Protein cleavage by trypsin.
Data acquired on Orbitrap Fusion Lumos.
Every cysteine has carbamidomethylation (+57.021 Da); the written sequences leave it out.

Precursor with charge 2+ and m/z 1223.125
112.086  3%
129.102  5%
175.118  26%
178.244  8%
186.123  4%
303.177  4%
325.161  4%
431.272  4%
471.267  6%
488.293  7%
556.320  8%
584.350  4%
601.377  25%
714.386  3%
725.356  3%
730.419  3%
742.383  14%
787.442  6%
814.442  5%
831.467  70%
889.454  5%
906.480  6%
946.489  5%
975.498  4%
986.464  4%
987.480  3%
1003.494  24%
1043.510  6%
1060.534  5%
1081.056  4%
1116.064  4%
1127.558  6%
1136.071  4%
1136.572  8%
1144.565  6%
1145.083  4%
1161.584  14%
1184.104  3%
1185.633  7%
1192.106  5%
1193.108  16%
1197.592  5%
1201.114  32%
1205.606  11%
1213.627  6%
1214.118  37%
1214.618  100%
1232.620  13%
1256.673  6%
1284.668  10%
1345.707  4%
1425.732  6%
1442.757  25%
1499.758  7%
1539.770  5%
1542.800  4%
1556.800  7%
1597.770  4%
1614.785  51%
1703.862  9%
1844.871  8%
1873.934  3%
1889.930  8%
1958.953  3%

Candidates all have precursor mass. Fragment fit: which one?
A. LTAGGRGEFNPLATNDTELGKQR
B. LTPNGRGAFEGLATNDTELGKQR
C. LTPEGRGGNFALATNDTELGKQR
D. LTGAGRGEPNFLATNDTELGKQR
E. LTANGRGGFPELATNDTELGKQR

A, namely LTAGGRGEFNPLATNDTELGKQR.

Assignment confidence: near certain, 99%
Labelled peaks:
112.09 imm. R-NH3
175.12 y1
186.12 internal-GK
303.18 y2
431.27 y3
471.27 y4-NH3
488.29 y4
556.32 b6
584.35 y5-NH3
601.38 y5
714.39 a8
725.36 b8-NH3
730.42 y6
742.38 b8
814.44 y7-NH3
831.47 y7
889.45 b9
946.49 y8
975.50 a10
986.46 b10-NH3
1003.49 b10
1043.51 y9-NH3
1060.53 y9
1116.06 y21²⁺
1127.56 b22-NH3²⁺
1136.07 b22²⁺
1136.57 b22²⁺ isotope
1144.57 y10-NH3
1161.58 y10
1185.63 a12
1213.63 b12
1214.12 prec-H2O²⁺
1214.62 prec-NH3²⁺
1232.62 y11
1256.67 a13
1284.67 b13
1345.71 y12
1425.73 y13-NH3
1442.76 y13
1499.76 b15
1539.77 y14-NH3
1556.80 y14
1597.77 b16-NH3
1614.79 b16
1703.86 y15
1844.87 b18
1889.93 y17